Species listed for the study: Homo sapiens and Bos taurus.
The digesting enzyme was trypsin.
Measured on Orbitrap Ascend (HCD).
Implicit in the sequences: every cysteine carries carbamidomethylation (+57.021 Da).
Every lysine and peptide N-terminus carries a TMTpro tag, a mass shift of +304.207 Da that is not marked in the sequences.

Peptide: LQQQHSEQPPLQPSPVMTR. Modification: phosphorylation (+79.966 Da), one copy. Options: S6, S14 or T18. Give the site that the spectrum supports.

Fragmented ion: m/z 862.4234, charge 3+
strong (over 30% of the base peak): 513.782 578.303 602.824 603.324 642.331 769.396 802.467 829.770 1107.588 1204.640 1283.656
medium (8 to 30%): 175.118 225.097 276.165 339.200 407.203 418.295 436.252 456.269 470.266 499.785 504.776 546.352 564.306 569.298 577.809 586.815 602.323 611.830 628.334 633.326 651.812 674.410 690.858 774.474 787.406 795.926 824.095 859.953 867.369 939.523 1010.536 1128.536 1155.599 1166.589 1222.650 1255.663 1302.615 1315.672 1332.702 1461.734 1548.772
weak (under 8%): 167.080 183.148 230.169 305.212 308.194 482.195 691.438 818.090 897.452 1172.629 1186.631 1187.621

Answer: S14 (LQQQHSEQPPLQPS(ph)PVMTR). The observation of y2 at 276.165, y3 at 407.203 and y5 at 603.324 is consistent with S14 and inconsistent with T18. The assignment to S14 agrees with b7++ at 578.303, b8++ at 642.331 and b8 at 1283.656, while the assignment to S6 does not.

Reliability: 99%
Fragment matches: {"175.118": "y1", "276.165": "y2", "407.203": "y3", "603.324": "y5", "867.369": "y7", "1302.615": "y11", "651.812": "y11++", "418.295": "b1", "546.352": "b2", "674.410": "b3", "802.467": "b4", "939.523": "b5", "470.266": "b5++", "513.782": "b6++", "1155.599": "b7", "578.303": "b7++", "1283.656": "b8", "642.331": "b8++", "690.858": "b9++", "795.926": "b11++", "859.953": "b12++", "769.396": "y7-H3PO4", "897.452": "y8-H3PO4", "1010.536": "y9-H3PO4", "1107.588": "y10-H3PO4", "1204.640": "y11-H3PO4", "602.824": "y11-H3PO4++", "1332.702": "y12-H3PO4", "1461.734": "y13-H3PO4", "1548.772": "y14-H3PO4", "504.776": "b6-H2O++", "569.298": "b7-H2O++", "633.326": "b8-H2O++", "787.406": "b11-NH3++", "774.474": "a4", "1255.663": "a8", "829.770": "precursor-H3PO4+++", "225.097": "internal-HS", "308.194": "internal-PPL", "339.200": "internal-PLQ", "436.252": "internal-QPPL", "482.195": "internal-QHSE", "305.212": "whole tag"}